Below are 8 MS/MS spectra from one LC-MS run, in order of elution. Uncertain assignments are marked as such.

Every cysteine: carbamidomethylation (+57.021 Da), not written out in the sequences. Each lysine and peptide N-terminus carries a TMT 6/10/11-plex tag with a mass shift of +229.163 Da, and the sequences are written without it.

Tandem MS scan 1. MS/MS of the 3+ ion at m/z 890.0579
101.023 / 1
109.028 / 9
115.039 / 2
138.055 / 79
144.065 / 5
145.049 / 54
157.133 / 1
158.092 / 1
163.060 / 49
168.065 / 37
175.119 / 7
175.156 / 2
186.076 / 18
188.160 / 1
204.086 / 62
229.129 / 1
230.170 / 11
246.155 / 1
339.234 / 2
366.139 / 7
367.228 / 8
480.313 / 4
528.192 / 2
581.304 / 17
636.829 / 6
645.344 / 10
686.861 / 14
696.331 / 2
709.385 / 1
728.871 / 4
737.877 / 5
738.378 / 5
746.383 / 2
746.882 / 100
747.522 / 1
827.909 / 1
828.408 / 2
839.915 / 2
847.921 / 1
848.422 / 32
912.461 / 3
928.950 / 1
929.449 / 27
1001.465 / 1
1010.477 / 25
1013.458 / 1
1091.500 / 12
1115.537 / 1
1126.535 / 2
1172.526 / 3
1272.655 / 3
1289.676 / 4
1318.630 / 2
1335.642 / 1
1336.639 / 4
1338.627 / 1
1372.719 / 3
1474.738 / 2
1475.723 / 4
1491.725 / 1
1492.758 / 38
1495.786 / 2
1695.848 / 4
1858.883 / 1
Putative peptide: HLN[+1378.4757]DTFSAR
Reliability: highly likely
Ion assignments:
175.119 → y1
246.155 → y2
581.304 → y5
696.331 → y6
367.228 → b1
480.313 → b2
709.385 → b4
158.092 → y1-NH3
229.129 → y2-NH3
339.234 → a1
138.055 → HexNAc fragment oxonium
144.065 → HexNAc fragment oxonium
168.065 → HexNAc-2H2O oxonium
186.076 → HexNAc-H2O oxonium
204.086 → HexNAc oxonium
366.139 → HexHexNAc oxonium
528.192 → Hex2HexNAc oxonium
645.344 → Y0²⁺
746.882 → Y1²⁺
848.422 → Y2²⁺
929.449 → Y3²⁺
1010.477 → Y4²⁺
1091.500 → Y5²⁺
1289.676 → Y0
1492.758 → Y1
1695.848 → Y2
230.170 → whole tag

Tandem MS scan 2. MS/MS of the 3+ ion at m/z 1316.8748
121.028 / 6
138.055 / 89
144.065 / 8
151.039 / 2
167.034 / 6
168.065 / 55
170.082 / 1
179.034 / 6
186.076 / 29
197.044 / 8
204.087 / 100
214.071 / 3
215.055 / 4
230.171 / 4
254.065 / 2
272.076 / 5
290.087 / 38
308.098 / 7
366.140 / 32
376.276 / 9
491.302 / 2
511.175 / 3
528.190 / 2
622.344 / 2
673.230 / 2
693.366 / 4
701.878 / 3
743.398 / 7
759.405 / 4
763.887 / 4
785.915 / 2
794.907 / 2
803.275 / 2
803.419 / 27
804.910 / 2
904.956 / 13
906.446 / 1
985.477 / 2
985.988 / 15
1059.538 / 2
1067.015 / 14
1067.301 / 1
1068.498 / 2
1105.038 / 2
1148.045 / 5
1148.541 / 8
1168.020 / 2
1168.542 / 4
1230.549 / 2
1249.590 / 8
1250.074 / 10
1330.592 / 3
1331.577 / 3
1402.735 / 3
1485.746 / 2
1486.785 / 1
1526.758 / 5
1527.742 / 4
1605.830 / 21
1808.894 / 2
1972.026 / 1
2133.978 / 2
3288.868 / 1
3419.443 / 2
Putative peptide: N[+2543.8526]ATQHMDK isolated at M+2
Reliability: highly likely
Ion assignments:
376.276 → y1
491.302 → y2
622.344 → y3
759.405 → y4
1059.538 → y7
138.055 → HexNAc fragment oxonium
144.065 → HexNAc fragment oxonium
168.065 → HexNAc-2H2O oxonium
186.076 → HexNAc-H2O oxonium
204.087 → HexNAc oxonium
290.087 → NeuGc-H2O oxonium
308.098 → NeuGc oxonium
366.140 → HexHexNAc oxonium
528.190 → Hex2HexNAc oxonium
701.878 → Y0²⁺
803.419 → Y1²⁺
904.956 → Y2²⁺
985.988 → Y3²⁺
1067.015 → Y4²⁺
1148.045 → Y5²⁺
1402.735 → Y0
1605.830 → Y1
1808.894 → Y2
230.171 → whole tag
1148.541 → Y5²⁺ M+1

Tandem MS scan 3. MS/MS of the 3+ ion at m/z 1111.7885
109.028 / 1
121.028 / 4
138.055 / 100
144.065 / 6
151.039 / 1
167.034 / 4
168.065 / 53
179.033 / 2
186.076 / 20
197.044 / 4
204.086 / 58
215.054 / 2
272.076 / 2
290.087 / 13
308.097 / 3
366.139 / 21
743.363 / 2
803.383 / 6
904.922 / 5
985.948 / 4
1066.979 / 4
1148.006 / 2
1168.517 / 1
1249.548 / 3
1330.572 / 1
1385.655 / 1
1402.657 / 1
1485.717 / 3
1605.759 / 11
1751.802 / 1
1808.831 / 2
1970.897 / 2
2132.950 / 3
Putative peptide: no confident match

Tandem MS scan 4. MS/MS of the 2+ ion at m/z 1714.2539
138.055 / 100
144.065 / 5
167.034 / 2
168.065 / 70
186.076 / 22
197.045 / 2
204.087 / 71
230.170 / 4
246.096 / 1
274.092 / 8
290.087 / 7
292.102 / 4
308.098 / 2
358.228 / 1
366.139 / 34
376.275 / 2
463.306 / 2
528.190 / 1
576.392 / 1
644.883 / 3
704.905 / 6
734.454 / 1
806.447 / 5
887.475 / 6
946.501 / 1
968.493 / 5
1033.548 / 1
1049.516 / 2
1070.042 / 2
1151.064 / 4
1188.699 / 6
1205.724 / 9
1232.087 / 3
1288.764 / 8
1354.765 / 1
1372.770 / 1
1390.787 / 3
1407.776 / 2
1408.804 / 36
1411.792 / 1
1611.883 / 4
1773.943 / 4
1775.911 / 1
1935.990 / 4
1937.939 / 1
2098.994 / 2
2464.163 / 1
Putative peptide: QN[+2220.7674]GTLSK isolated at M+1
Reliability: highly likely
Ion assignments:
376.275 → y1
463.306 → y2
576.392 → y3
734.454 → y5
358.228 → b1
138.055 → HexNAc fragment oxonium
144.065 → HexNAc fragment oxonium
168.065 → HexNAc-2H2O oxonium
186.076 → HexNAc-H2O oxonium
204.087 → HexNAc oxonium
274.092 → NeuAc-H2O oxonium
290.087 → NeuGc-H2O oxonium
292.102 → NeuAc oxonium
308.098 → NeuGc oxonium
366.139 → HexHexNAc oxonium
528.190 → Hex2HexNAc oxonium
704.905 → Y1²⁺
806.447 → Y2²⁺
887.475 → Y3²⁺
968.493 → Y4²⁺
1049.516 → Y5²⁺
1205.724 → Y0
1408.804 → Y1
1611.883 → Y2
1773.943 → Y3
1935.990 → Y4
230.170 → whole tag

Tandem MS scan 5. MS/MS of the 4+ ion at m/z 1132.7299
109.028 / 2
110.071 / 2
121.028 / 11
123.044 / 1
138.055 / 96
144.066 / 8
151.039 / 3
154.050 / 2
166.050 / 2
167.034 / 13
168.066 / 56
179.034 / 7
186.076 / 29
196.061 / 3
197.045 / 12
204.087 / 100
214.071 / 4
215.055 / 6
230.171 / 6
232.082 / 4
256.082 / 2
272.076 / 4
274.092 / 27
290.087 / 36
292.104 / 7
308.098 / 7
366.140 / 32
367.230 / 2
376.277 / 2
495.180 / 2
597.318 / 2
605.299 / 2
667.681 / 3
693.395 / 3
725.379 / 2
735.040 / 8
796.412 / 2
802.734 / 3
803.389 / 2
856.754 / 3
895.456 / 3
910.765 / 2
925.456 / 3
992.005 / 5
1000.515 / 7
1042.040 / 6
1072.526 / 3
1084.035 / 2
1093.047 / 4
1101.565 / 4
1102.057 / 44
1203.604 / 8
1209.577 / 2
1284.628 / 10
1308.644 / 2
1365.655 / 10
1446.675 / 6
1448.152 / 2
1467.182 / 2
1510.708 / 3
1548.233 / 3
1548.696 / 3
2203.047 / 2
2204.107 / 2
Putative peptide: HTEQAEFHVSDN[+2527.8577]K
Reliability: highly likely
Ion assignments:
376.277 → y1
367.230 → b1
597.318 → b3
725.379 → b4
796.412 → b5
925.456 → b6
1072.526 → b7
1209.577 → b8
605.299 → b8²⁺
1308.644 → b9
1510.708 → b11
138.055 → HexNAc fragment oxonium
144.066 → HexNAc fragment oxonium
168.066 → HexNAc-2H2O oxonium
186.076 → HexNAc-H2O oxonium
204.087 → HexNAc oxonium
274.092 → NeuAc-H2O oxonium
290.087 → NeuGc-H2O oxonium
292.104 → NeuAc oxonium
308.098 → NeuGc oxonium
366.140 → HexHexNAc oxonium
735.040 → Y1³⁺
802.734 → Y2³⁺
856.754 → Y3³⁺
910.765 → Y4³⁺
1000.515 → Y0²⁺
1102.057 → Y1²⁺
1203.604 → Y2²⁺
1284.628 → Y3²⁺
1365.655 → Y4²⁺
1446.675 → Y5²⁺
110.071 → imm(H)
230.171 → whole tag

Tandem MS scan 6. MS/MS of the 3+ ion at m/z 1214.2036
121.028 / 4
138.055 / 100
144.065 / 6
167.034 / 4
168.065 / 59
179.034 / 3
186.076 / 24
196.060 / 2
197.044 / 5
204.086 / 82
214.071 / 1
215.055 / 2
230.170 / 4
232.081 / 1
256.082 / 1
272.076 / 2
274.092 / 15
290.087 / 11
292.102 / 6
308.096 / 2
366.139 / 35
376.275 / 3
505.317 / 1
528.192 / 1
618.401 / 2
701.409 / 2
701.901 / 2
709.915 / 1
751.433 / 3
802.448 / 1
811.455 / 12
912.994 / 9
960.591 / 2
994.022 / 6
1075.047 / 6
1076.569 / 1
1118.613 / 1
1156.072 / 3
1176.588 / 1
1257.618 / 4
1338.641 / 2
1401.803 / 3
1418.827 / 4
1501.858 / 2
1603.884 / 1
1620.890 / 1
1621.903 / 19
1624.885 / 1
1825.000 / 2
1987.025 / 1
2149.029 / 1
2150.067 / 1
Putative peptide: N[+2220.7674]DTQILEK isolated at M+1
Reliability: highly likely
Ion assignments:
376.275 → y1
505.317 → y2
618.401 → y3
960.591 → y6
138.055 → HexNAc fragment oxonium
144.065 → HexNAc fragment oxonium
168.065 → HexNAc-2H2O oxonium
186.076 → HexNAc-H2O oxonium
204.086 → HexNAc oxonium
274.092 → NeuAc-H2O oxonium
290.087 → NeuGc-H2O oxonium
292.102 → NeuAc oxonium
308.096 → NeuGc oxonium
366.139 → HexHexNAc oxonium
528.192 → Hex2HexNAc oxonium
709.915 → Y0²⁺
811.455 → Y1²⁺
912.994 → Y2²⁺
994.022 → Y3²⁺
1075.047 → Y4²⁺
1156.072 → Y5²⁺
1418.827 → Y0
1621.903 → Y1
1825.000 → Y2
1987.025 → Y3
230.170 → whole tag

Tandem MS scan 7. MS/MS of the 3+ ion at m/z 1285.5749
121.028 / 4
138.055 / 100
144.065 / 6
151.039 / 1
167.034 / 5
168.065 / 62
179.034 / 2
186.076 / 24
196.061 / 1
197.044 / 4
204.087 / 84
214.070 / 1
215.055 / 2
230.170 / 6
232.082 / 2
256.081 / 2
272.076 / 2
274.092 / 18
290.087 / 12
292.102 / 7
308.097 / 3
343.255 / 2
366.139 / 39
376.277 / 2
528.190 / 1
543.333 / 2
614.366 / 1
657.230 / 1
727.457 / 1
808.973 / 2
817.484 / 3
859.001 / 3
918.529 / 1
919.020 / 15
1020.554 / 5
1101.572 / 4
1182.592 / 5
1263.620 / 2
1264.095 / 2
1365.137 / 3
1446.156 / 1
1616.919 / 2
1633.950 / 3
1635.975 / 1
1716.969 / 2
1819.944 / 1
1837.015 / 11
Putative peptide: LAEALTTSQN[+2220.7674]K
Reliability: highly likely
Ion assignments:
376.277 → y1
343.255 → b1
543.333 → b3
614.366 → b4
727.457 → b5
138.055 → HexNAc fragment oxonium
144.065 → HexNAc fragment oxonium
168.065 → HexNAc-2H2O oxonium
186.076 → HexNAc-H2O oxonium
204.087 → HexNAc oxonium
274.092 → NeuAc-H2O oxonium
290.087 → NeuGc-H2O oxonium
292.102 → NeuAc oxonium
308.097 → NeuGc oxonium
366.139 → HexHexNAc oxonium
528.190 → Hex2HexNAc oxonium
657.230 → HexHexNAcNeuAc oxonium
817.484 → Y0²⁺
919.020 → Y1²⁺
1020.554 → Y2²⁺
1633.950 → Y0
230.170 → whole tag

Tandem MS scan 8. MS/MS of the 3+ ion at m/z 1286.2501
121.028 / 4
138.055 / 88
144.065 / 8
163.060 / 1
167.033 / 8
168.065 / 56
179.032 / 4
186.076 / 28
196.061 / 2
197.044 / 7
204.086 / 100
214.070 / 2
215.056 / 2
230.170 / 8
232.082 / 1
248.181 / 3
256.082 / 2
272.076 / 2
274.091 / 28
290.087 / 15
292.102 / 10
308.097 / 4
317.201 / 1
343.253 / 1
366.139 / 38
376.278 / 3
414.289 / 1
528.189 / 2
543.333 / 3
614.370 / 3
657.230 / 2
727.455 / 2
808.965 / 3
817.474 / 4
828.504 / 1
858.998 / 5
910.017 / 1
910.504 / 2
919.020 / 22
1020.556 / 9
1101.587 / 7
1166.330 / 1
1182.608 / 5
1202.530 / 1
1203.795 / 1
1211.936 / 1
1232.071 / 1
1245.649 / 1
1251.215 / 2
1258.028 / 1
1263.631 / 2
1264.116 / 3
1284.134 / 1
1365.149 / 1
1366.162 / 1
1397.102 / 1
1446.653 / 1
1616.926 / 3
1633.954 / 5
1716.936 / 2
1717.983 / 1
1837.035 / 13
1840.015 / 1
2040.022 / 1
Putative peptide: LAEALTTSQN[+2220.7674]K isolated at M+2
Reliability: highly likely
Ion assignments:
376.278 → y1
343.253 → b1
414.289 → b2
543.333 → b3
614.370 → b4
727.455 → b5
828.504 → b6
138.055 → HexNAc fragment oxonium
144.065 → HexNAc fragment oxonium
168.065 → HexNAc-2H2O oxonium
186.076 → HexNAc-H2O oxonium
204.086 → HexNAc oxonium
274.091 → NeuAc-H2O oxonium
290.087 → NeuGc-H2O oxonium
292.102 → NeuAc oxonium
308.097 → NeuGc oxonium
366.139 → HexHexNAc oxonium
528.189 → Hex2HexNAc oxonium
657.230 → HexHexNAcNeuAc oxonium
817.474 → Y0²⁺
919.020 → Y1²⁺
1020.556 → Y2²⁺
1101.587 → Y3²⁺
1182.608 → Y4²⁺
1263.631 → Y5²⁺
1633.954 → Y0
1837.035 → Y1
230.170 → whole tag

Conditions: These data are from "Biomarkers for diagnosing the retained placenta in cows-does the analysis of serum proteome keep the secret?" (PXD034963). Source species: Bos taurus. Recorded for this sample: material: serum; time: 12-24 h after calving; mixed groups: retained placenta and physiologic puerperium samples plus pooled internal standard. Digestion of the proteins employed trypsin. Data were collected on Q Exactive.